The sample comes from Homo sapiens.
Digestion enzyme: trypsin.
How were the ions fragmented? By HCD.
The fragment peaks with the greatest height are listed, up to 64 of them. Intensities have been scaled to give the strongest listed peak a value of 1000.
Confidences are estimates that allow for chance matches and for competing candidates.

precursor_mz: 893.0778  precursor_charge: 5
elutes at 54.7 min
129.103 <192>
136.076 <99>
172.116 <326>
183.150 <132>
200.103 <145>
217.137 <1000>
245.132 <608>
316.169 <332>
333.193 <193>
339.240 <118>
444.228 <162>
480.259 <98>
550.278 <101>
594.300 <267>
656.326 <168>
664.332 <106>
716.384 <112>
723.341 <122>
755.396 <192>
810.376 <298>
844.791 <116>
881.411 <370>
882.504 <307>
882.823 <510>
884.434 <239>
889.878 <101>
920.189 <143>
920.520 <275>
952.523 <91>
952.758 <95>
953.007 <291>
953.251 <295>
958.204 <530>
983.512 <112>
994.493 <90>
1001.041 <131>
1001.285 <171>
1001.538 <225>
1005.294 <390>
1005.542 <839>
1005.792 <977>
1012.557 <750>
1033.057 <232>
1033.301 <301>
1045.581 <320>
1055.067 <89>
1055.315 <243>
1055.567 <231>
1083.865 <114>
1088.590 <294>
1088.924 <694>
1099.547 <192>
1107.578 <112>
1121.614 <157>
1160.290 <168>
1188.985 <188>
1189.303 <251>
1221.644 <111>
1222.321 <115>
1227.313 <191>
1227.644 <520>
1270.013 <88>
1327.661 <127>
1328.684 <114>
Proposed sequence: MLAQPLKDSDVEVYNIIKKESNRQRVGLELIASENFASR
How sure: 0.99
Modifications: none; Elemental formula: C194H322N56O62S; Error: +0.9 ppm; Explained intensity: 56%; Cleavages seen: 23 of 38; Source protein: Serine hydroxymethyltransferase, cytosolic (SHMT1, P34896); Position in protein: 21-59; Taxon: Homo sapiens; Precursor neutral mass: 4460.353 Da
Fragment assignments:
129.103 <192> (?)
136.076 <99> (imm Y)
172.116 <326> (?)
183.150 <132> (?)
200.103 <145> (int AQ)
217.137 <1000> (a_2)
245.132 <608> (b_2)
316.169 <332> (b_3)
333.193 <193> (y_3)
339.240 <118> (int PLK)
444.228 <162> (b_4)
480.259 <98> (y_4)
550.278 <101> (b_10²⁺)
594.300 <267> (y_5)
656.326 <168> (int PLKDSD)
664.332 <106> (b_12²⁺)
716.384 <112> (y_19³⁺)
723.341 <122> (y_6)
755.396 <192> (?)
810.376 <298> (y_7)
844.791 <116> (y_22³⁺)
881.411 <370> (y_8)
882.504 <307> (y_23³⁺)
882.823 <510> (?)
884.434 <239> (?)
889.878 <101> (?)
920.189 <143> (y_24³⁺)
920.520 <275> (y_24³⁺ isotope)
952.523 <91> (?)
952.758 <95> (?)
953.007 <291> (?)
953.251 <295> (?)
958.204 <530> (y_25³⁺)
983.512 <112> (?)
994.493 <90> (y_9)
1001.041 <131> (?)
1001.285 <171> (?)
1001.538 <225> (?)
1005.294 <390> (?)
1005.542 <839> (?)
1005.792 <977> (?)
1012.557 <750> (y_26³⁺)
1033.057 <232> (?)
1033.301 <301> (?)
1045.581 <320> (y_27³⁺)
1055.067 <89> (?)
1055.315 <243> (?)
1055.567 <231> (?)
1083.865 <114> (?)
1088.590 <294> (y_28³⁺)
1088.924 <694> (y_28³⁺ isotope)
1099.547 <192> (b_10)
1107.578 <112> (y_10)
1121.614 <157> (y_29³⁺)
1160.290 <168> (?)
1188.985 <188> (y_31³⁺)
1189.303 <251> (?)
1221.644 <111> (?)
1222.321 <115> (?)
1227.313 <191> (y_32³⁺)
1227.644 <520> (y_32³⁺ isotope)
1270.013 <88> (y_33³⁺)
1327.661 <127> (b_12)
1328.684 <114> (?)